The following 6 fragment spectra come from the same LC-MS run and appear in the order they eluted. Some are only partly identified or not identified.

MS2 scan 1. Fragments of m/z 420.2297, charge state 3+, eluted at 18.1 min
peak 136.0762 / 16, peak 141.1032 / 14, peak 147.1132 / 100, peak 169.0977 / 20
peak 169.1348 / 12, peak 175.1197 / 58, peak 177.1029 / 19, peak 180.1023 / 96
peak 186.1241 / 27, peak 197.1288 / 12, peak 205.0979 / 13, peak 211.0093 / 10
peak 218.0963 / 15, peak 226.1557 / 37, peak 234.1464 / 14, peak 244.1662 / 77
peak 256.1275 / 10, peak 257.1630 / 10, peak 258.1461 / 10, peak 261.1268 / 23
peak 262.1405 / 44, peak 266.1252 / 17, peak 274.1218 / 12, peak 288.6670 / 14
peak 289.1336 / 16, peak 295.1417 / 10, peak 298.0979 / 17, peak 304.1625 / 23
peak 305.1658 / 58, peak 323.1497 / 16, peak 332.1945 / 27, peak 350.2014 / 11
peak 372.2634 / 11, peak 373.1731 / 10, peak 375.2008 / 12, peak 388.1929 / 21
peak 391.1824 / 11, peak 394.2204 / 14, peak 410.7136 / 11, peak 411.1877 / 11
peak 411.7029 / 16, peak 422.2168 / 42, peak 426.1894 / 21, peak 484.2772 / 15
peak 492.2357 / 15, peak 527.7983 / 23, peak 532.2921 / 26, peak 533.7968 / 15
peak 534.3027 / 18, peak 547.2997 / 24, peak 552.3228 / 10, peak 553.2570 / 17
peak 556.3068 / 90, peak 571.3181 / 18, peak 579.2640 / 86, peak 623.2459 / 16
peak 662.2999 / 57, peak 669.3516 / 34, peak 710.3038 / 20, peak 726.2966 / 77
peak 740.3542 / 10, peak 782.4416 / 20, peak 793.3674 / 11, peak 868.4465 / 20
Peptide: FGSK[+57.0215]LHC[+57.0215]KPK (0.90)
Mods: carbamidomethylation on K4 and carbamidomethylation on C7
Peak assignments: 147.1132 [y1], 177.1029 [a2], 205.0979 [b2], 226.1557 [y2-H2O], 244.1662 [y2], 274.1218 [b3-H2O], 372.2634 [y3], 484.2772 [y7++], 527.7983 [y8++], 532.2921 [y4], 547.2997 [y9-H2O++], 556.3068 [y9++], 669.3516 [y5], 782.4416 [y6]

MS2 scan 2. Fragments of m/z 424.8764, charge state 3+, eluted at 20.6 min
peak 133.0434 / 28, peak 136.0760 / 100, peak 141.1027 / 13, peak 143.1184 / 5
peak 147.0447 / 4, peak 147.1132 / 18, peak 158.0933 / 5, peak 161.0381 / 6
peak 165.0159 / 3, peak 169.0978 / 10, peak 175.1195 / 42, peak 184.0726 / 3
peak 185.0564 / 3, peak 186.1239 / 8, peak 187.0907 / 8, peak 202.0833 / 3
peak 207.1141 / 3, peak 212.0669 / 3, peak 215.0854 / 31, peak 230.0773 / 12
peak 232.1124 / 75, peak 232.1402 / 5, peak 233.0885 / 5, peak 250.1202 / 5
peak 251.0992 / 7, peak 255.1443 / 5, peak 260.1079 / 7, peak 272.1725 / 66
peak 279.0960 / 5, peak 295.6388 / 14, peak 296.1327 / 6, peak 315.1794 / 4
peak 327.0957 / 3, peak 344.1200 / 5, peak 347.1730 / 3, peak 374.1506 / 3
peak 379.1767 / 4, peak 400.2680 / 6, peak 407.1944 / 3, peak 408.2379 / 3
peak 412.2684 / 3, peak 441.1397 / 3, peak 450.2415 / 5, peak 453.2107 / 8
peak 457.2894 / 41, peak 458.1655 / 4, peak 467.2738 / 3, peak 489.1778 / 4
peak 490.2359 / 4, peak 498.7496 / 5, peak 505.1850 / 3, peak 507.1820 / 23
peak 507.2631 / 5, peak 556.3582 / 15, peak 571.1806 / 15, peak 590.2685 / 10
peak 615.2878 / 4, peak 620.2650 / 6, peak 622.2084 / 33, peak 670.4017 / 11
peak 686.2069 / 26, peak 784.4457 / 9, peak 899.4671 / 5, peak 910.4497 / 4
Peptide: C[+57.0215]VNDNNVK[+57.0215]PR (0.75)
Peak assignments: 133.0434 [a1], 158.0933 [y1-NH3], 175.1195 [y1], 202.0833 [int(ND-CO)], 230.0773 [int(ND)], 232.1124 [a2], 255.1443 [y2-NH3], 260.1079 [b2], 272.1725 [y2], 344.1200 [int(NDN)], 374.1506 [b3], 450.2415 [y7++], 457.2894 [y3], 458.1655 [int(NDNN)], 489.1778 [b4], 498.7496 [y8-NH3++], 507.2631 [y8++], 556.3582 [y4], 670.4017 [y5], 784.4457 [y6], 899.4671 [y7]

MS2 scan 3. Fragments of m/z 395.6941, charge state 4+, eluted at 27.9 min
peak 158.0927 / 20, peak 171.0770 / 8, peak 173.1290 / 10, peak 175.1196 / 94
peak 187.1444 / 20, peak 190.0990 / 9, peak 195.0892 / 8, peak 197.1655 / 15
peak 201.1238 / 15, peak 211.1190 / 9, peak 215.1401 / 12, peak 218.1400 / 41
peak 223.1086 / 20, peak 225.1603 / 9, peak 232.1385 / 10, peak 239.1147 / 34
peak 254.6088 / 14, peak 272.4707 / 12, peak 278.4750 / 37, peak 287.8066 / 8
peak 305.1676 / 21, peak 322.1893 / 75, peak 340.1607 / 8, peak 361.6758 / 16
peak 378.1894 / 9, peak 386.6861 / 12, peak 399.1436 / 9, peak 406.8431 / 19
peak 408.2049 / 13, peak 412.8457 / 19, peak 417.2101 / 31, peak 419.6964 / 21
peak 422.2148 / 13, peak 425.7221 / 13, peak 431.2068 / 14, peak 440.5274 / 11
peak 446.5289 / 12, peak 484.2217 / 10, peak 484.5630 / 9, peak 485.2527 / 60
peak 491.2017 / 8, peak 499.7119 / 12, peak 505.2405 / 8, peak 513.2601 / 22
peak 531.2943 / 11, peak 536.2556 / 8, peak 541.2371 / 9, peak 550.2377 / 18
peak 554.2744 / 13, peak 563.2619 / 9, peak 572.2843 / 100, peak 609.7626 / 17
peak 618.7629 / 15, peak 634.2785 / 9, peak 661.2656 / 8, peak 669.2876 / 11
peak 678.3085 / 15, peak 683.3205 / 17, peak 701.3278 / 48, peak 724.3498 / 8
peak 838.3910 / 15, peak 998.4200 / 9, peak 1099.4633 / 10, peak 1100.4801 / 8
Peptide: KLTHTC[+57.0215]HESYFR isolated at M+1 (0.99)
Mods: carbamidomethylation on C6
Peak assignments: 158.0927 [y1-NH3], 175.1196 [y1], 187.1444 [int(LT-CO)], 211.1190 [int(TH-CO)], 215.1401 [int(LT)], 225.1603 [b2-NH3], 232.1385 [b4-NH3++], 239.1147 [int(TH)], 322.1893 [y2], 340.1607 [int(THT)], 399.1436 [int(HTC[+57.0215])], 412.8457 [y9+++], 419.6964 [y6++], 431.2068 [b7-NH3++], 446.5289 [y10+++], 484.2217 [y11+++], 485.2527 [y3], 491.2017 [y7-NH3++], 499.7119 [y7++], 541.2371 [y8-H2O++], 550.2377 [y8++], 554.2744 [y4-H2O], 572.2843 [y4], 609.7626 [y9-H2O++], 618.7629 [y9++], 669.2876 [y10++], 683.3205 [y5-H2O], 701.3278 [y5], 724.3498 [b6-NH3], 838.3910 [y6], 998.4200 [y7], 1099.4633 [y8]

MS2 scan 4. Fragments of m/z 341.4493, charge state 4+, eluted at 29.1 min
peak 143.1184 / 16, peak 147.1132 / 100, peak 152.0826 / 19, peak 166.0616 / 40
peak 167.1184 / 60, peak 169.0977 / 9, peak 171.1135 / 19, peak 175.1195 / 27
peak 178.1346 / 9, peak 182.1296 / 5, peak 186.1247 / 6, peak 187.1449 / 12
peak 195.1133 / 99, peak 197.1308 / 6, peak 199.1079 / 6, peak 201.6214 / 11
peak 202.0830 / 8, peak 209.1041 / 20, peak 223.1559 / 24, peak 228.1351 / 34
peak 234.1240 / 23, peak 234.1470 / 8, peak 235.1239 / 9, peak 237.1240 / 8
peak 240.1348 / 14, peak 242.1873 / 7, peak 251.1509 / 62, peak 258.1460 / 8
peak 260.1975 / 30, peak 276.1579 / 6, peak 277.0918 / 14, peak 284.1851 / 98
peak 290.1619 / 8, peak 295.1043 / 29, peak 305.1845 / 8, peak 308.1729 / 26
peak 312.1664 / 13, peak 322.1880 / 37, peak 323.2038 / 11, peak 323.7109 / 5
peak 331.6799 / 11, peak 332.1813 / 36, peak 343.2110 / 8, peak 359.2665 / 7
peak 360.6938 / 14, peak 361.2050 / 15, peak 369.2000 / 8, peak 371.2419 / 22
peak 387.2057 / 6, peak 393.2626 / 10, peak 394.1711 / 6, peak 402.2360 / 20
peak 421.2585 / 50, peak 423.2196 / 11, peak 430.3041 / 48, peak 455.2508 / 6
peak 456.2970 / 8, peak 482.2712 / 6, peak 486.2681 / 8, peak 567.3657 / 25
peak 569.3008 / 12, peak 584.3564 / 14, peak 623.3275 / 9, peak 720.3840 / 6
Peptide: [+42.0106]-HDVKPTLKPASK (0.85)
Mods: acetylation on the N-terminus
Peak assignments: 147.1132 [y1], 152.0826 [a1], 201.6214 [y4++], 234.1470 [y2], 277.0918 [b2-H2O], 295.1043 [b2], 305.1845 [y3], 360.6938 [b6++], 394.1711 [b3], 402.2360 [y4], 421.2585 [y8++]

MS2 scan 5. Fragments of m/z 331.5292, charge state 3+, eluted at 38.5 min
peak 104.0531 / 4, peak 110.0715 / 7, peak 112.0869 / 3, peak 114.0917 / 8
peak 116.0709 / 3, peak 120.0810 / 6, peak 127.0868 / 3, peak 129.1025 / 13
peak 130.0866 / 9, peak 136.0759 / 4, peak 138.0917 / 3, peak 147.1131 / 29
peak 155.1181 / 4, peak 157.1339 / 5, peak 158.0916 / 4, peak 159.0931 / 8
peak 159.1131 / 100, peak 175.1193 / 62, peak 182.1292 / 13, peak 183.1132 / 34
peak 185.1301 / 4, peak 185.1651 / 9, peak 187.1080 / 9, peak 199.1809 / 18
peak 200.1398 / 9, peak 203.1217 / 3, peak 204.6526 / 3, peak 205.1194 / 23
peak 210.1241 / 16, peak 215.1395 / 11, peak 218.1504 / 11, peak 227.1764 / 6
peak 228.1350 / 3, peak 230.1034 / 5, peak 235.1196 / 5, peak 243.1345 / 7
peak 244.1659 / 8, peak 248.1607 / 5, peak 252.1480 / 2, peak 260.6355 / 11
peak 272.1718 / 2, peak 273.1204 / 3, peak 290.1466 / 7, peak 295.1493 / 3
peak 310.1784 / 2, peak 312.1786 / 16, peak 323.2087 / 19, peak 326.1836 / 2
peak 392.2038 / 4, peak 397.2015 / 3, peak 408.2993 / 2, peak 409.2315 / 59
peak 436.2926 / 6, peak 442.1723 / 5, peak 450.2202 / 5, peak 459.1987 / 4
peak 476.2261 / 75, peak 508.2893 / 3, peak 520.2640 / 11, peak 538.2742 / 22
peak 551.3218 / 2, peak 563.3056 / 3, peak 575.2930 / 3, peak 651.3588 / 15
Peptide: QVIIEPHR isolated at M+1 (0.99)
Mods: none | Taxon: Bombyx mori
Peak assignments: 110.0715 [Imm-H], 112.0869 [Imm-R-NH3], 158.0916 [y1-NH3], 175.1193 [y1], 200.1398 [a2], 205.1194 [y3++], 210.1241 [b2-H2O], 228.1350 [b2], 260.6355 [y4-H2O++], 295.1493 [y2-NH3], 312.1786 [y2], 323.2087 [b3-H2O], 326.1836 [y5++], 392.2038 [y3-NH3], 409.2315 [y3], 436.2926 [b4-H2O], 520.2640 [y4-H2O], 538.2742 [y4], 651.3588 [y5]

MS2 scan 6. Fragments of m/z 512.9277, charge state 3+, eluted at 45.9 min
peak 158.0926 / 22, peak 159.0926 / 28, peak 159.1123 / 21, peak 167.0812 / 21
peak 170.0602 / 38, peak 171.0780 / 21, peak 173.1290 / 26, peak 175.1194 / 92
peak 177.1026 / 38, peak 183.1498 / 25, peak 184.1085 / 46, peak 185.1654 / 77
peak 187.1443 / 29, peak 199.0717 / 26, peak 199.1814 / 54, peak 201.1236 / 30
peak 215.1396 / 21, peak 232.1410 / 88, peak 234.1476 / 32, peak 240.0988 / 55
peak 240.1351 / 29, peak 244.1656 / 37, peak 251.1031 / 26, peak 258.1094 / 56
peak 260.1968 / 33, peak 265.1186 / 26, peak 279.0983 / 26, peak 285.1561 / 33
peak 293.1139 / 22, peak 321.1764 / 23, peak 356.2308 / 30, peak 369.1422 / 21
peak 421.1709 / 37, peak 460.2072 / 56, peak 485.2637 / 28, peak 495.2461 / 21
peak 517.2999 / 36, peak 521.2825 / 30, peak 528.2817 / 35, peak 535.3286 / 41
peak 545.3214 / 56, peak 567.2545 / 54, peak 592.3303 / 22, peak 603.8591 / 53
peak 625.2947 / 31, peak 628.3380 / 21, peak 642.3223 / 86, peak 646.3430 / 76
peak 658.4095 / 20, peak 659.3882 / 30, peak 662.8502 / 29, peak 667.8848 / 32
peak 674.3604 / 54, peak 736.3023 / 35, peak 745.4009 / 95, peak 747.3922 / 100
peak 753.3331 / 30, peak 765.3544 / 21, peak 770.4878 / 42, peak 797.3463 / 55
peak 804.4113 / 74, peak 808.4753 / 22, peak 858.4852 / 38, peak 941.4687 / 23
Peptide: KQVGDNFTEEQLK isolated at M+1 (0.99)
Mods: none | Taxon: Bombyx mori
Peak assignments: 240.1351 [b2-NH3], 260.1968 [y2], 356.2308 [b3], 517.2999 [y4], 528.2817 [b5], 625.2947 [b6-NH3], 628.3380 [y5-H2O], 642.3223 [b6], 646.3430 [y5], 747.3922 [y6]

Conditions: The sample was obtained from Bombyx mori. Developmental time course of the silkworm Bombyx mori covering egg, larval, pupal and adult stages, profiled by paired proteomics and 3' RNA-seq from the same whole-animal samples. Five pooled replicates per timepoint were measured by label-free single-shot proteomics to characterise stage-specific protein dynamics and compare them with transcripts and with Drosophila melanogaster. Conditions of this sample: material: whole animal; time: pupa, day 3 post-pupation; stage: pupa. Digest: trypsin. Fragment spectra were generated by HCD and measured on Orbitrap Exploris 480.